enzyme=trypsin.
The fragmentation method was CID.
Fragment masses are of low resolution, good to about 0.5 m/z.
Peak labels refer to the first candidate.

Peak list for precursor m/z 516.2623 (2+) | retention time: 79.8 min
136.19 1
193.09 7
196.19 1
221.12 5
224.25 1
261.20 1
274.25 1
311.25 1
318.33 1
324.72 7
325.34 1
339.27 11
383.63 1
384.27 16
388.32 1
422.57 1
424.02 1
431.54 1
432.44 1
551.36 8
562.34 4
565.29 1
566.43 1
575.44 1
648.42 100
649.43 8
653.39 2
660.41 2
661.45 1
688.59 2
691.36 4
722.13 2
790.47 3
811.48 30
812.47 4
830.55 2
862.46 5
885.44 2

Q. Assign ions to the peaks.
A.
- 193.09: a2
- 221.12: b2
- 324.72: y5^2
- 384.27: b3
- 388.32: y3
- 551.36: y4
- 648.42: y5
- 649.43: y5 isotope
- 811.48: y6
- 812.47: y6 isotope

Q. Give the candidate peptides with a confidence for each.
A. GYYPYQLK - 99%

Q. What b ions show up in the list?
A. b2 and b3.

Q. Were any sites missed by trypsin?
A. No missed cleavages.